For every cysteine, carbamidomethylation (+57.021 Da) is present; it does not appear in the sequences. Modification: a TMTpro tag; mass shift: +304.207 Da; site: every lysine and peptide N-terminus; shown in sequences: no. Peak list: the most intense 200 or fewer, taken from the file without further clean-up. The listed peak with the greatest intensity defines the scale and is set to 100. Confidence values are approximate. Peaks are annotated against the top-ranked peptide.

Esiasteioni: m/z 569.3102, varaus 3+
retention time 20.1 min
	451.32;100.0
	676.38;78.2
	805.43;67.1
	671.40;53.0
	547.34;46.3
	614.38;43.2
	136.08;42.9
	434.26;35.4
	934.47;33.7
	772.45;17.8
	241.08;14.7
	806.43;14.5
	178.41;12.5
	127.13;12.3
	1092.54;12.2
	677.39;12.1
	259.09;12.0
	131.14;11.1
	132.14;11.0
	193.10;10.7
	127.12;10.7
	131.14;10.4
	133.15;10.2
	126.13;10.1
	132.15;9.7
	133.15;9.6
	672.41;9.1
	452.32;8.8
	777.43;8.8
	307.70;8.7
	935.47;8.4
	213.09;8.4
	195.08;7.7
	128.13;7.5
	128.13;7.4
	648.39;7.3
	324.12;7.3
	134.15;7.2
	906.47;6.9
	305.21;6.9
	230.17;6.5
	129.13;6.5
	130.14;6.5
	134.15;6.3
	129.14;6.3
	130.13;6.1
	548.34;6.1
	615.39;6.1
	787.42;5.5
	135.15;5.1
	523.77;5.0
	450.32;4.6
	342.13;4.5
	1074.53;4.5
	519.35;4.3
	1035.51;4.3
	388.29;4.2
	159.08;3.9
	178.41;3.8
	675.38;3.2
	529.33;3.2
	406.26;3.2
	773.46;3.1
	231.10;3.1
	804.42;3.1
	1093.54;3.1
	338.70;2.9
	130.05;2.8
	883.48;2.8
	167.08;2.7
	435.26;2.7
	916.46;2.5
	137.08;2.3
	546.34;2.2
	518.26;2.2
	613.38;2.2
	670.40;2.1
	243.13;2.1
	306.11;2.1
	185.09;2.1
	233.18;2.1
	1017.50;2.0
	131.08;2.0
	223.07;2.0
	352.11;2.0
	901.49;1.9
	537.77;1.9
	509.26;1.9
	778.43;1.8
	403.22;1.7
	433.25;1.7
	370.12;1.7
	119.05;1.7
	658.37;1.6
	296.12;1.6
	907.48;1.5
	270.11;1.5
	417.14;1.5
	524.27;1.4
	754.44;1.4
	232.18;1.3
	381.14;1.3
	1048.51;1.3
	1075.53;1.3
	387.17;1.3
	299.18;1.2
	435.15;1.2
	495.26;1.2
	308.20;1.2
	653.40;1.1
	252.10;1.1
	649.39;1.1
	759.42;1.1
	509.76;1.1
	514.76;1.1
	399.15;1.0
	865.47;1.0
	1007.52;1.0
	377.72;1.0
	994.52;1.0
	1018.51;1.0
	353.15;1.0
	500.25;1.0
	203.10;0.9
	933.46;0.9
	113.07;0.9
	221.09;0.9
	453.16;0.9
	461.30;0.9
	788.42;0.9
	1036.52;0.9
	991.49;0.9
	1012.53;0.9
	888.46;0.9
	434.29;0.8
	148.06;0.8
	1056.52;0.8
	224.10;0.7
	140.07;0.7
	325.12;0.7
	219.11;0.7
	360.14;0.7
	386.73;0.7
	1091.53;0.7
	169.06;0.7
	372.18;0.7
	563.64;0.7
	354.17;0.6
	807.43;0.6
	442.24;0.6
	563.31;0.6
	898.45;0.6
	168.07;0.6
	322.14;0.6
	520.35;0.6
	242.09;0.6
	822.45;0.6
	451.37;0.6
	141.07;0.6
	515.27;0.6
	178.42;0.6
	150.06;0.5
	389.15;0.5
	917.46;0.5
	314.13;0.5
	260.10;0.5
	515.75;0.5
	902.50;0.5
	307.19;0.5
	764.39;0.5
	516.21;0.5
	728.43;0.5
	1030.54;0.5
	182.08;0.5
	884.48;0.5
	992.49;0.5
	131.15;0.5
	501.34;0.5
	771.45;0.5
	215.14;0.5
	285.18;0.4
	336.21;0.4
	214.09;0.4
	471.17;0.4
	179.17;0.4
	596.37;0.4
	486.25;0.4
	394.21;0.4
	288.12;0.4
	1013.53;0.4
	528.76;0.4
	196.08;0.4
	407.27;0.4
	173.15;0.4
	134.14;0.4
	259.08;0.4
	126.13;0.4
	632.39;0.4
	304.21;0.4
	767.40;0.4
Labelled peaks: y(1) = 451.32, y(2) = 614.38, y(2)²⁺ = 307.70, y(3) = 671.40, y(3)²⁺ = 336.21, y(4) = 772.45, y(4)²⁺ = 386.73, y(5) = 901.49, y(6) = 1030.54, b(1) = 434.26, b(2) = 547.34, b(3) = 676.38, b(4) = 805.43, b(5) = 934.47, b(6) = 1035.51, b(7) = 1092.54, y(1)-NH3 = 434.29, y(2)-H2O = 596.37, y(2)-NH3²⁺ = 299.18, y(3)-H2O = 653.40, y(4)-H2O = 754.44, y(4)-H2O²⁺ = 377.72, y(5)-H2O = 883.48, y(5)-H2O²⁺ = 442.24, y(6)-H2O = 1012.53, b(2)-H2O = 529.33, b(3)-H2O = 658.37, b(4)-H2O = 787.42, b(5)-H2O = 916.46, b(6)-H2O = 1017.50, b(7)-H2O = 1074.53, a(1) = 406.26, a(2) = 519.35, a(3) = 648.39, a(4) = 777.43, a(5) = 906.47, a(6) = 1007.52, p-H2O³⁺ = 563.31, int TG-CO = 131.08, int TG-H2O = 141.07, int TG = 159.08, int GY-CO = 193.10, int ET-CO = 203.10, int ET-H2O = 213.09, int LE-CO = 215.14, int GY = 221.09, int ET = 231.10, int EE-H2O = 241.08, int LE = 243.13, int EE = 259.09, int ETG-H2O = 270.11, int ETG = 288.12, int TGY = 322.14, int EET-H2O = 342.13, int LEE-H2O = 354.17, int EET = 360.14, int LEE = 372.18, immonium Y = 136.08, intact tag = 305.21, tag reporter = 126.13, tag reporter = 126.13, tag reporter = 127.12, tag reporter = 127.13, tag reporter = 128.13, tag reporter = 128.13, tag reporter = 129.13, tag reporter = 129.14, tag reporter = 130.13, tag reporter = 130.14, tag reporter = 131.14, tag reporter = 131.14, tag reporter = 131.15, tag reporter = 132.14, tag reporter = 132.15, tag reporter = 133.15, tag reporter = 133.15, tag reporter = 134.14, tag reporter = 134.15, tag reporter = 134.15, tag reporter = 135.15, immonium Y 13C = 137.08, int ET-H2O 13C = 214.09, int EE-H2O 13C = 242.09, int EE 13C = 260.10, y(2)²⁺ 13C = 308.20, a(1) 13C = 407.27, b(1) 13C = 435.26, y(1) 13C = 452.32, a(2) 13C = 520.35, b(2) 13C = 548.34, p-H2O³⁺ 13C = 563.64, y(2) 13C = 615.39, a(3) 13C = 649.39, y(3) 13C = 672.41, b(3) 13C = 677.39, y(4) 13C = 773.46, a(4) 13C = 778.43, b(4)-H2O 13C = 788.42, b(4) 13C = 806.43, b(4) 13C2 = 807.43, y(5)-H2O 13C = 884.48, y(5) 13C = 902.50, a(5) 13C = 907.48, b(5)-H2O 13C = 917.46, b(5) 13C = 935.47, y(6)-H2O 13C = 1013.53, b(6)-H2O 13C = 1018.51, b(6) 13C = 1036.52, b(7)-H2O 13C = 1075.53, b(7) 13C = 1093.54
Candidate sequences:
* ELEEETGYK - 0.99
Molecular formula: C63[13C]14H122N12[15N]4O26 | Monoisotopic mass: 1704.9067 Da | Explained intensity: 87% | Backbone bonds with an ion: 8 of 8 | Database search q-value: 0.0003 | Protein: ADP-sugar pyrophosphatase (NUDT5, Q9UKK9) | Protein's organism: Homo sapiens

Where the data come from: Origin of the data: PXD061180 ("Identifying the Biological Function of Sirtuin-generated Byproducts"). Sample from Homo sapiens. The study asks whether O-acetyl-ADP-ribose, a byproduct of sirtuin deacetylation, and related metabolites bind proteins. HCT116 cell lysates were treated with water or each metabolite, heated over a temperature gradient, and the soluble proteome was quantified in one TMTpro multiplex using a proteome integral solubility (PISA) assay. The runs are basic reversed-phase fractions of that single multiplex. Experimental condition: strain: HCT116; material: cell lysate; extract: soluble fraction after 48-58 °C heat gradient; multiplexed treatments: water control, O-acetyl-ADP-ribose, ADP-ribose, nicotinamide, NAD, AMP (1 mM each). Digestion: trypsin. Mass spectrometer Orbitrap Fusion Lumos, fragmentation HCD.